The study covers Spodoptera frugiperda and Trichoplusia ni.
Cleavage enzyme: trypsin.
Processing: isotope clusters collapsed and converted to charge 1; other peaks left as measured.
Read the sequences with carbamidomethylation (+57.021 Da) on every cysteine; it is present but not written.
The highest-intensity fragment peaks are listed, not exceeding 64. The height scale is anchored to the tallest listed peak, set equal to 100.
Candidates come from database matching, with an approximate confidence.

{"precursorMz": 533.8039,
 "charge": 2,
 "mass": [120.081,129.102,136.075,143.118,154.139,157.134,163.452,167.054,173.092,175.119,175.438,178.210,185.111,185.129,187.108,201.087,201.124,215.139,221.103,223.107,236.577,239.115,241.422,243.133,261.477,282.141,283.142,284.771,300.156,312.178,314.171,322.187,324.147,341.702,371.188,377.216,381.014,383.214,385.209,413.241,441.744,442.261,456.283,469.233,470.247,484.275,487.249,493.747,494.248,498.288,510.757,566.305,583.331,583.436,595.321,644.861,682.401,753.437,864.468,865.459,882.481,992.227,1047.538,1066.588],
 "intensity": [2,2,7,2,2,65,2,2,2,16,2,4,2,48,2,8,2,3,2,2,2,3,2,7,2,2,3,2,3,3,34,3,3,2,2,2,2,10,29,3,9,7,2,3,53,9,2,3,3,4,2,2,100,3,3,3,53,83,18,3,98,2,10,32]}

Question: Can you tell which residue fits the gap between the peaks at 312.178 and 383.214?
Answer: It works out to 71.036, which fits alanine (A) (residue mass 71.037).

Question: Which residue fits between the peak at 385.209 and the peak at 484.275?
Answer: The residue matching the gap of 99.066 is valine (V), residue mass 99.068.

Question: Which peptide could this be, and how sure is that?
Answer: ALEAVLSAHR
Assignment confidence: 0.99
Other possibilities: -

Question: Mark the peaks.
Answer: y5 = 583.33 | y8 = 882.48 | y7 = 753.44 | a2 = 157.13 | y4 = 470.25 | y6 = 682.40 | b2 = 185.13 | b3 = 314.17 | b4 = 385.21 | y8-H2O = 864.47 | y1 = 175.12 | y3 = 383.21 | b5 = 484.28 | y8++ = 441.74 | internal-EA = 201.09 | internal-LE = 243.13 | y9++ = 498.29 | y2 = 312.18 | internal-LE-CO = 215.14 | y8-NH3 = 865.46 | internal-LEAV = 413.24 | internal-EAV = 300.16 | internal-EA-CO = 173.09 | y6++ = 341.70 | y5-NH3 = 566.31 | a5 = 456.28 | internal-LS = 201.12

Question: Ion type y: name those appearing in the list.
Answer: y1, y2, y3, y4, y5, y6, y7, y8 and y9.

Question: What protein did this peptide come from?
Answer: Interferon-related developmental regulator 1 (LOC113502267, A0A7E5WFT7, Trichoplusia ni), residues 92 to 101.

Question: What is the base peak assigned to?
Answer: Ion: y5. m/z: 583.331. Corresponds to the last 5 residues (LSAHR), charge 1+.

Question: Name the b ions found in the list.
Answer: b2, b3, b4 and b5.